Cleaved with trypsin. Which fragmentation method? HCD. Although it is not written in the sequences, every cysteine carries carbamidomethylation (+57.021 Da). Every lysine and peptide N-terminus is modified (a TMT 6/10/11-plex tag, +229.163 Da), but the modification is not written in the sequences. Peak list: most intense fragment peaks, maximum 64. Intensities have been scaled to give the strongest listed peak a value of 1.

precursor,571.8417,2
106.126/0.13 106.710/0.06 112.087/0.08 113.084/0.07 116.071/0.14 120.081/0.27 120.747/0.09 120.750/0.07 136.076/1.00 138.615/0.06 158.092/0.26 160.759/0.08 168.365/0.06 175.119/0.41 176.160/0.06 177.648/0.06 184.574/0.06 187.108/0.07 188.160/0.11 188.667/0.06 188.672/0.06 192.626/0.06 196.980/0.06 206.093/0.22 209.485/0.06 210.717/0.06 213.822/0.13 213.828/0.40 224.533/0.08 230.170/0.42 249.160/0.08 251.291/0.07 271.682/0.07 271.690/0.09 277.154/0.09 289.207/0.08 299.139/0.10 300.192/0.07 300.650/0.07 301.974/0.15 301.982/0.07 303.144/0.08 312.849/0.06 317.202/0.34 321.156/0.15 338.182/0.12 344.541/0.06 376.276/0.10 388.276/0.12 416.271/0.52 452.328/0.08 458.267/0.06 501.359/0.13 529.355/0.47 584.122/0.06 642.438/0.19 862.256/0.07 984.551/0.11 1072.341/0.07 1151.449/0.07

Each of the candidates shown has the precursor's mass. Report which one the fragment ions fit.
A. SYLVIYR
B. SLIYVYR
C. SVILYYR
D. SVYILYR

Option: C; peptide: SVILYYR. Matching b and y ions: 3 for A, 3 for B, 6 for C and 4 for D.

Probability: 0.98
Assigned peaks:
* 112.087 = imm R-17
* 136.076 = imm Y
* 158.092 = y1-17
* 175.119 = y1
* 230.170 = whole tag
* 249.160 = internal LY-28
* 277.154 = internal LY
* 289.207 = a1
* 317.202 = b1
* 321.156 = y2-17
* 338.182 = y2
* 388.276 = a2
* 416.271 = b2
* 501.359 = a3
* 529.355 = b3
* 642.438 = b4